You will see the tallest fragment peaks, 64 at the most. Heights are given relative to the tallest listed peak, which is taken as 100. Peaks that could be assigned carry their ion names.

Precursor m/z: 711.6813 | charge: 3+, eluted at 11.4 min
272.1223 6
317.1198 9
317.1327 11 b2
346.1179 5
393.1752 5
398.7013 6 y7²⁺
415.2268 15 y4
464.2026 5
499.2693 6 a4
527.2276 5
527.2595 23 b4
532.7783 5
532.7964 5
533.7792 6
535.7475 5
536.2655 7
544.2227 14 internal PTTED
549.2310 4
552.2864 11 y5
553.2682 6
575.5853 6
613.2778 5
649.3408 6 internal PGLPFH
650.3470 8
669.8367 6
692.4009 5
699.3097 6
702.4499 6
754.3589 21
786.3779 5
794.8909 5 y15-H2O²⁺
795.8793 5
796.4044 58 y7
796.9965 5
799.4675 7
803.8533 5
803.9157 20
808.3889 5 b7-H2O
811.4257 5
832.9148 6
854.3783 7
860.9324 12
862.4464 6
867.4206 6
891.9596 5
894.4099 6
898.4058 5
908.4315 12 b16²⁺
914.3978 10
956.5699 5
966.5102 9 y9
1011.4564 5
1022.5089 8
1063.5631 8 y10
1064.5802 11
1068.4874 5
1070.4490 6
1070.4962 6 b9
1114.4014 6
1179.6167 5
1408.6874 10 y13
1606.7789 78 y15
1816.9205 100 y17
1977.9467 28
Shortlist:
* (cam)-VC(cam)PLPTTEDPGLPFHPNGK (85%)
Modifications: carbamidomethylation on the N-terminus and carbamidomethylation on C2; Calculated monoisotopic mass: 2132.0361 Da; Error: -6.6 ppm; Explained intensity: 54%; Taxon: Mus musculus; Order taken from the database: V1-C2, P3-L4, P5-T6, T7-D9, G11-L12, P13-F14, N17-K19

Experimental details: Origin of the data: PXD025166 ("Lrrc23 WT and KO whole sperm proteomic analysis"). The material is from Mus musculus. Experimental condition: material: sperm; genotype: Lrrc23 knockout; extract: urea lysate, trypsin digest. Digestion of the proteins employed trypsin. The spectra were recorded on timsTOF Pro.